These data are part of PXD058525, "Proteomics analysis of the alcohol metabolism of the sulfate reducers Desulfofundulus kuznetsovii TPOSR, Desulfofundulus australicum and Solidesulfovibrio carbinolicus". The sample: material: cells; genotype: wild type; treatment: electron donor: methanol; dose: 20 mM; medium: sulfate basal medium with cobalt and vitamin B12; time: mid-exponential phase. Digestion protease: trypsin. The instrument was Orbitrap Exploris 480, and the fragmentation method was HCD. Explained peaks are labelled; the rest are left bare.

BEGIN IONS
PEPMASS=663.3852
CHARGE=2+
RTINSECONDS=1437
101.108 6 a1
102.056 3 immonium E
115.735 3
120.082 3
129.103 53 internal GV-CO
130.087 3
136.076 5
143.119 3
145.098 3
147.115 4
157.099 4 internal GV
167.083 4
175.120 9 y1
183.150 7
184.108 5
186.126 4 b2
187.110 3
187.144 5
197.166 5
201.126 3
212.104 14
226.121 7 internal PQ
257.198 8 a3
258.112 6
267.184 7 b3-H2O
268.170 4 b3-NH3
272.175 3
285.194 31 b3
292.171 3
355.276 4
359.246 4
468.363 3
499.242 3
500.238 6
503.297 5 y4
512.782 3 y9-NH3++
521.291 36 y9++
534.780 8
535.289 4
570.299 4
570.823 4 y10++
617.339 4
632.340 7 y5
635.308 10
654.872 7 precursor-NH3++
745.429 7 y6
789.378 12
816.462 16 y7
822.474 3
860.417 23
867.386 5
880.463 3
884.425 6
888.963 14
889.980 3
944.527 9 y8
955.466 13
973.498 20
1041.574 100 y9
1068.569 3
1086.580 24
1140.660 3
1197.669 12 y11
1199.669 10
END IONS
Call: KGVPQALENLTR
Est. probability: 0.99
Alternative assignments: none
Precursor mass error: +7.2 ppm | Bonds covered: 9 of 11 | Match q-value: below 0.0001 | Measured neutral mass: 1324.756 Da | Residues whose order the peaks leave open: N9-T11